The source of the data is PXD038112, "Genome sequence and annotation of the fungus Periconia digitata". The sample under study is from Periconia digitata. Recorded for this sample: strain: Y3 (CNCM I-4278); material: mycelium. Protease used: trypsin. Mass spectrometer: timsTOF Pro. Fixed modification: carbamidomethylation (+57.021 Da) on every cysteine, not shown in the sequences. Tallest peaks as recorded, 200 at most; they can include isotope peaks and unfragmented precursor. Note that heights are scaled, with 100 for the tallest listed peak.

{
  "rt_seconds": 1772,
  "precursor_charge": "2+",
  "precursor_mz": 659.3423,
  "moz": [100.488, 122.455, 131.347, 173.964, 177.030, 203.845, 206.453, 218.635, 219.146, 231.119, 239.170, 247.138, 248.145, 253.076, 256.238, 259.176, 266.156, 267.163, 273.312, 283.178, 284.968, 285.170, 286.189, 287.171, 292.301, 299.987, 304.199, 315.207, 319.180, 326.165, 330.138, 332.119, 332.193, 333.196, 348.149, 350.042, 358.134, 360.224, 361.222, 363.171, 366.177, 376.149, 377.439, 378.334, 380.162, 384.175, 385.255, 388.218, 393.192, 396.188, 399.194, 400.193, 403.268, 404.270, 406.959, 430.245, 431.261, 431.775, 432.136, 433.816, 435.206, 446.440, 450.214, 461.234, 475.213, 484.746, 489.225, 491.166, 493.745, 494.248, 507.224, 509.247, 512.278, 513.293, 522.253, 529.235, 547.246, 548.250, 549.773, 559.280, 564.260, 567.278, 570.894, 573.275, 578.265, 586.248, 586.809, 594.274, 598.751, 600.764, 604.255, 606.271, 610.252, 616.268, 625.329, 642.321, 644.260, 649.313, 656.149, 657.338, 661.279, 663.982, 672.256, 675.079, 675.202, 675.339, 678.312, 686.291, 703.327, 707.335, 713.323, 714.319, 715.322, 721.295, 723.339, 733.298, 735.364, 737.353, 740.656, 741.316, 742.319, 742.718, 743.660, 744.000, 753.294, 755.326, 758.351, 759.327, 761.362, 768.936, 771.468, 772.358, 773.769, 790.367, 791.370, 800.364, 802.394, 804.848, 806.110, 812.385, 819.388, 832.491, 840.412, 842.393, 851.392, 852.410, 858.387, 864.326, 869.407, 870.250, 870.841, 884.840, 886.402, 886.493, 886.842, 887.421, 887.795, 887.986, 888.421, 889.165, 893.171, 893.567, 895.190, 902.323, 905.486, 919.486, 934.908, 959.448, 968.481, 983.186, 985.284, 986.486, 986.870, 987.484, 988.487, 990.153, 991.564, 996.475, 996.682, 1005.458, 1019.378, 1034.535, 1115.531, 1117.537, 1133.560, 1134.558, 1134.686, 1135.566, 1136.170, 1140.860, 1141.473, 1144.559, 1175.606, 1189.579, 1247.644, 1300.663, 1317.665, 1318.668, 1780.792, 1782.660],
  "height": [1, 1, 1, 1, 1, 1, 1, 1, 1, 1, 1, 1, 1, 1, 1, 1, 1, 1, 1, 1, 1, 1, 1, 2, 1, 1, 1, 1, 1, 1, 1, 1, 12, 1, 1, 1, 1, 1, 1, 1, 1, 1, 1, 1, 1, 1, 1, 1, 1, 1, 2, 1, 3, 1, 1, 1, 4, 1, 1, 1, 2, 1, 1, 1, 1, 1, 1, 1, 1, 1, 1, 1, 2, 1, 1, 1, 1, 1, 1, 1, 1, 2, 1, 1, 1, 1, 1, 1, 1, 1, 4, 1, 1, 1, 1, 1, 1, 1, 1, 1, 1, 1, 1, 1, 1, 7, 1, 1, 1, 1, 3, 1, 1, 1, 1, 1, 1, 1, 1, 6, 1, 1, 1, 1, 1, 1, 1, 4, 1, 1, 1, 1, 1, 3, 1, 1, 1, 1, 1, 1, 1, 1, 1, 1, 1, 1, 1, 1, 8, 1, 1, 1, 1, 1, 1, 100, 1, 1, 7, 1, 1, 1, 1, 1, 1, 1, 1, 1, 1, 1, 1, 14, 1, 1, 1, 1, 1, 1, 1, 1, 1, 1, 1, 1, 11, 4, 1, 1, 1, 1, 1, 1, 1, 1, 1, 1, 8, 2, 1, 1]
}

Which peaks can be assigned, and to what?
y3 +DHK (399.194) | y4 +I (512.278) | y5 +Y (675.339) | y6 +D (790.367) | y7 +P (887.421) | y8 +V (986.486) | y8^2 (493.745) | y9 +F (1133.560) | y9^2 (567.278) | b3 +ALF (332.193) | b4 +V (431.261) | b8 (919.486) | y2-H2O (266.156) | y5-H2O (657.338) | y6-H2O (772.358) | y7-H2O (869.407) | y7-H2O^2 (435.206) | y8-H2O (968.481) | y8-H2O^2 (484.746) | y9-H2O (1115.531) | b6-H2O (625.329) | a3 (304.199) | a4 (403.268) | parent (1317.665) | LFV internal (360.224) | PDY internal (376.149) | VPDY internal (475.213) | YIDH internal (529.235) | PDYID internal (604.255) | PDYIDH internal (741.316) | b3 isotope (333.196) | a4 isotope (404.270) | PDYIDH internal isotope (742.319) | y6 isotope (791.370) | y7 isotope (888.421) | y8 isotope (987.484) | y8 2nd isotope (988.487) | y9 isotope (1134.558) | y9 2nd isotope (1135.566) | parent isotope (1318.668)

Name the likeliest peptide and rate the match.
ALFVPDYIDHK
Reliability: almost certain, 99%

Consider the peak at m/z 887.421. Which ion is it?
Ion y7 is the peak at m/z 887.421: the last 7 residues (PDYIDHK), charge 1+.